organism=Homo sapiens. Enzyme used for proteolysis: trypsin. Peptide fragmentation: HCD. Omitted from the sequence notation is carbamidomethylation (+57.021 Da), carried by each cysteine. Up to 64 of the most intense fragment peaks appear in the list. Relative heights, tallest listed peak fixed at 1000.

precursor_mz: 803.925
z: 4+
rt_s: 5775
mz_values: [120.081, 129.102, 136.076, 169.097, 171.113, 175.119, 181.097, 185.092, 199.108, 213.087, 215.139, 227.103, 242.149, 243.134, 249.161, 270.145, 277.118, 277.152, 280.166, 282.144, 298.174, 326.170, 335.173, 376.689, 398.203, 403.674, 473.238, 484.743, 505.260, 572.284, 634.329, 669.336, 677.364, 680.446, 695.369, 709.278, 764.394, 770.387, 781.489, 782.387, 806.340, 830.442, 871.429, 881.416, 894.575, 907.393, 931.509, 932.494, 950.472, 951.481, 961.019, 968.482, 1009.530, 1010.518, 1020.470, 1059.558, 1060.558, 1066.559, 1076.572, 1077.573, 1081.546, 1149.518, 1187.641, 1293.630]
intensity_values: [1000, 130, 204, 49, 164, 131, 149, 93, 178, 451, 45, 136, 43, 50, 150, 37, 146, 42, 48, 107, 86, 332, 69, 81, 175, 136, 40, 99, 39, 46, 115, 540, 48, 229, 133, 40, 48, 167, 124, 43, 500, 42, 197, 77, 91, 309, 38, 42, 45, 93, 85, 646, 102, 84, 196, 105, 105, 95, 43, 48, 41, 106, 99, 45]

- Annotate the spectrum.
  - y1, 175.119
- y4, 572.284
- y5, 669.336
- y5^2, 335.173
- y6, 770.387
- y7, 871.429
- y8, 968.482
- y8^2, 484.743
- y11, 1293.630
- y18^2, 1077.573
- b2, 277.152
- b5, 634.329
- b8, 931.509
- b9, 1059.558
- b10, 1187.641
- b14^2, 830.442
- b18^2, 1066.559
- y5-H2O^2, 326.170
- y6-H2O^2, 376.689
- y8-H2O, 950.472
- y12-NH3^2, 695.369
- a2, 249.161
- int(PT-CO), 171.113
- int(PT-H2O), 181.097
- int(PS), 185.092
- int(PT), 199.108
- int(PD), 213.087
- int(PE), 227.103
- int(IQ), 242.149
- int(PSI-H2O), 280.166
- int(PSI), 298.174
- int(PEVF), 473.238
- F immonium, 120.081
- Y immonium, 136.076
- b9+i, 1060.558

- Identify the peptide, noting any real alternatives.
  - YLNSRPSIQKPEVFFLPDLPTTPYFSR (confidence 99%)